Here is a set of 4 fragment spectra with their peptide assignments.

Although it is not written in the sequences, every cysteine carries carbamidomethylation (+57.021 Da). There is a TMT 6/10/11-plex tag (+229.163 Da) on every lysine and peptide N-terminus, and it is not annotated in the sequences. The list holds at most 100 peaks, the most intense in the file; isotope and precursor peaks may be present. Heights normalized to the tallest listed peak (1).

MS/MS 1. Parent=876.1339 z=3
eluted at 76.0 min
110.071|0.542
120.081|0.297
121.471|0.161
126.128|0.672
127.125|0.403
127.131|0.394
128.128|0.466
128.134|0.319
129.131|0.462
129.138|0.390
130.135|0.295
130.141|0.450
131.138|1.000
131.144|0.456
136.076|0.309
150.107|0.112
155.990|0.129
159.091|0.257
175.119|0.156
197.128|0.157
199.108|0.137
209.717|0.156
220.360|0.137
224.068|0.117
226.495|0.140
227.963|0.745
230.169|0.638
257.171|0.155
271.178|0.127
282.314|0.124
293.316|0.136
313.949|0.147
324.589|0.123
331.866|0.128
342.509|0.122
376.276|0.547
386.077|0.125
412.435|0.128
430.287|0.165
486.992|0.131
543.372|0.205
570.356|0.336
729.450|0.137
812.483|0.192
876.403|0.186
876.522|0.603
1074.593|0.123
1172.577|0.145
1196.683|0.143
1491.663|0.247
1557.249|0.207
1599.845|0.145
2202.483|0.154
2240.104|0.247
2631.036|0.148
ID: ISIWTADGNNEEAALEIGHK
Chance of being right: 0.90
Also possible: none
Labelled peaks: y1 (376.28); y2^2+ (257.17); y3 (570.36); y5 (812.48); y9 (1196.68); b2 (430.29); b3 (543.37); b4 (729.45); H immonium (110.07); W immonium (159.09); tag ion (230.17); tag reporter (126.13); tag reporter (127.13); tag reporter (127.13); tag reporter (128.13); tag reporter (128.13); tag reporter (129.13); tag reporter (129.14); tag reporter (130.14); tag reporter (130.14); tag reporter (131.14); tag reporter (131.14)

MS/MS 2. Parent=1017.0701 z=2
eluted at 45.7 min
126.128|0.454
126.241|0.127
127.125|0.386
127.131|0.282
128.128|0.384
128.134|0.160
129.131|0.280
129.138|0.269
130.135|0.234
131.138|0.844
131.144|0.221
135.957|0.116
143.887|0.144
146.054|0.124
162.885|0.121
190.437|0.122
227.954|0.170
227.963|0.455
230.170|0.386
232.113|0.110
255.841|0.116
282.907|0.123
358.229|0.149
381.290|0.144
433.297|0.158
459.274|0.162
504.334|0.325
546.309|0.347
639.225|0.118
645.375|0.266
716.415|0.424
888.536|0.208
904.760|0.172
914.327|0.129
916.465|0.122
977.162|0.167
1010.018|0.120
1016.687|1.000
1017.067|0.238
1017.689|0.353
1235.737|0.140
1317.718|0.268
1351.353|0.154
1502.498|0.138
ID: QTSVAPTSGSPTSVAGK
Chance of being right: 0.99
Also possible: none
Labelled peaks: y2 (433.30); y3 (504.33); y7 (888.54); y12 (1317.72); b1 (358.23); b2 (459.27); b3 (546.31); b4 (645.38); b5 (716.42); prec^2+ (1017.07); tag ion (230.17); tag reporter (126.13); tag reporter (127.13); tag reporter (127.13); tag reporter (128.13); tag reporter (128.13); tag reporter (129.13); tag reporter (129.14); tag reporter (130.14); tag reporter (131.14); tag reporter (131.14)

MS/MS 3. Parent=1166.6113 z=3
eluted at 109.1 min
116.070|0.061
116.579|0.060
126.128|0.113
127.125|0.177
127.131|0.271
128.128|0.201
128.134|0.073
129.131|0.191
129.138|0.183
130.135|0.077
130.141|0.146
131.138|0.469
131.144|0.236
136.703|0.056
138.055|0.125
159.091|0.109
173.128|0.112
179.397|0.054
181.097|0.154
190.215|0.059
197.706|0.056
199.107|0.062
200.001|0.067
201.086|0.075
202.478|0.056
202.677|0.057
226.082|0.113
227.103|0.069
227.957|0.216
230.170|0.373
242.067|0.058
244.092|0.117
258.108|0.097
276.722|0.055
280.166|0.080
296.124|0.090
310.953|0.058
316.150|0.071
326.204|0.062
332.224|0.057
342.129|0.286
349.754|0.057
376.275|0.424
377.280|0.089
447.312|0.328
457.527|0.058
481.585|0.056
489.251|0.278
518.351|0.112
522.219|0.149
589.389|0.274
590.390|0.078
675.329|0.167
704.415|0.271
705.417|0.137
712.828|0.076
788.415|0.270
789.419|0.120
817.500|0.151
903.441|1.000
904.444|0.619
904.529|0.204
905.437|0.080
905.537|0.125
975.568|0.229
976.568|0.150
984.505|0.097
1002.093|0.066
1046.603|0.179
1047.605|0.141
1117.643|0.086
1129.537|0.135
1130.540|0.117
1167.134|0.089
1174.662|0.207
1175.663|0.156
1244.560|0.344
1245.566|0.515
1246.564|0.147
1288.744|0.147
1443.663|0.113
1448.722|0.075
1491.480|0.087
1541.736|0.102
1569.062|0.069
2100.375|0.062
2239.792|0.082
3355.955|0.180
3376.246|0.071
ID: GSDWIDPEDPTVIAENELLGAAASIDAAAK
Chance of being right: 0.99
Also possible: none
Labelled peaks: y1 (376.28); y2 (447.31); y3 (518.35); y4 (589.39); y5 (704.42); y6 (817.50); y7 (904.53); y8 (975.57); y9 (1046.60); y10 (1117.64); y11 (1174.66); b3 (489.25); b4 (675.33); b5 (788.42); b6 (903.44); b8 (1129.54); b9 (1244.56); b12 (1541.74); int. PT-18 (181.10); int. PT (199.11); int. AE (201.09); int. EN-18 (226.08); int. PE (227.10); int. EN (244.09); int. DAA (258.11); int. SID (316.15); int. DPE (342.13); W immonium (159.09); tag ion (230.17); tag reporter (126.13); tag reporter (127.13); tag reporter (127.13); tag reporter (128.13); tag reporter (128.13); tag reporter (129.13); tag reporter (129.14); tag reporter (130.14); tag reporter (130.14); tag reporter (131.14); tag reporter (131.14); y1 isotope (377.28); y4 isotope (590.39); y5 isotope (705.42); b5 isotope (789.42); b6 isotope (904.44); y7 isotope (905.54); y8 isotope (976.57); y9 isotope (1047.61); b8 isotope (1130.54); y11 isotope (1175.66); b9 isotope (1245.57); b9 2nd isotope (1246.56)

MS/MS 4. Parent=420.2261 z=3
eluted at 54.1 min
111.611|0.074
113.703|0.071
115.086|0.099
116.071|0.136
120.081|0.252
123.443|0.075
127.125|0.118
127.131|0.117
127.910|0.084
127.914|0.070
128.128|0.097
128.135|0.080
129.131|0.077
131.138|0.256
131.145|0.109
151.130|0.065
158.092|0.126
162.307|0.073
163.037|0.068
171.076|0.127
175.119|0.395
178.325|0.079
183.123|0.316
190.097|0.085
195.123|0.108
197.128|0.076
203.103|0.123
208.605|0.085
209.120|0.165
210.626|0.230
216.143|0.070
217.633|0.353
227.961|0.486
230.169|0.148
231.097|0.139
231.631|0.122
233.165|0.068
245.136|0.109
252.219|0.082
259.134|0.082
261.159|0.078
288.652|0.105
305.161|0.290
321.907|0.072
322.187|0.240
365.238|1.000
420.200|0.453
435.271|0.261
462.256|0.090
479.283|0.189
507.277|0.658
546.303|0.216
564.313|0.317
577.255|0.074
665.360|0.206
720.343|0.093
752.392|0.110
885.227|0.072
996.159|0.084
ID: NYSTELFR
Chance of being right: 0.99
Also possible: none
Labelled peaks: y1 (175.12); y2 (322.19); y3 (435.27); y4 (564.31); y5 (665.36); y6 (752.39); b2 (507.28); y1-17 (158.09); y2-17 (305.16); y4-18 (546.30); a2 (479.28); F immonium (120.08); tag ion (230.17); tag reporter (127.13); tag reporter (127.13); tag reporter (128.13); tag reporter (128.14); tag reporter (129.13); tag reporter (131.14); tag reporter (131.15)

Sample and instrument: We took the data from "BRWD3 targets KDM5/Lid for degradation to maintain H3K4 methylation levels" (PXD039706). The sample was sourced from Drosophila melanogaster. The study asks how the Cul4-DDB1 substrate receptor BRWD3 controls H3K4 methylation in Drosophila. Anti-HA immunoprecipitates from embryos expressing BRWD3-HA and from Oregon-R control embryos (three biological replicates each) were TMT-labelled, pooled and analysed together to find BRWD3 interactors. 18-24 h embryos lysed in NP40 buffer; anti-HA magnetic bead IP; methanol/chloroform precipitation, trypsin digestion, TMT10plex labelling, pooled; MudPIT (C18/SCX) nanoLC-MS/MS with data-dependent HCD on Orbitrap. Sample conditions: material: embryos; time: 18-24 h after egg laying; extract: anti-HA immunoprecipitation; mixed conditions: BRWD3-HA IP and Oregon-R control IP, 3 replicates each. Proteins were proteolysed with trypsin. Instrument and fragmentation method: Orbitrap Fusion, HCD.